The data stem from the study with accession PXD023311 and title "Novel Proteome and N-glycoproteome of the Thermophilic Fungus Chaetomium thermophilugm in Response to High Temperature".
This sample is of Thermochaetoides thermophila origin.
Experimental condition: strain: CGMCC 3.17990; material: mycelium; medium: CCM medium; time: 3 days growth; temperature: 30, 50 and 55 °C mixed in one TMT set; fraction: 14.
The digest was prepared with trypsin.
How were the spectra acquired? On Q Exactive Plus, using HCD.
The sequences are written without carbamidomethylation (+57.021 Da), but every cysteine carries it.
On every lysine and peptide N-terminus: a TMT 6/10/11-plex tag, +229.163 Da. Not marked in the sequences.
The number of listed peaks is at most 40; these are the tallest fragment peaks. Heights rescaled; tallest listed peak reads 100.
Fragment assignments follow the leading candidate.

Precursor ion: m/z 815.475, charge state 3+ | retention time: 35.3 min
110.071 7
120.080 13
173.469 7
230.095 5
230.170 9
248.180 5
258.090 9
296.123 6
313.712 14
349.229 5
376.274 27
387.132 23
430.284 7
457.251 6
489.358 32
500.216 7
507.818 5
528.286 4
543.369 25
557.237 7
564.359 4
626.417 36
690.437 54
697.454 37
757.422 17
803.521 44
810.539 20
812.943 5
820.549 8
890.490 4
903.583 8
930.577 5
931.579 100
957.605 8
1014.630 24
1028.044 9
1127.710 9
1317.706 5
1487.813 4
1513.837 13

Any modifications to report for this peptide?
Negative.

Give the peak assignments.
376.274 y1
489.358 y2
626.417 y3
313.712 y3^2
697.454 y4
349.229 y4^2
810.539 y5
957.605 y6
1014.630 y7
507.818 y7^2
1127.710 y8
564.359 y8^2
1513.837 y11
757.422 y11^2
430.284 b2
543.369 b3
690.437 b4
803.521 b5
931.579 b6
1317.706 b9
1487.813 b11
812.943 y12-NH3^2
903.583 a6
230.095 PC-CO internal
258.090 PC internal
387.132 PCE internal
500.216 PCEL internal
557.237 PCELG internal
110.071 immonium H
120.080 immonium F
230.170 tag ion

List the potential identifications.
SLLFLQPCELGFLAHLK
ID confidence: confident, 99%

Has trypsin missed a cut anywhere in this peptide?
It has none.

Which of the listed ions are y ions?
y1, y2, y3, y4, y5, y6, y7, y8 and y11.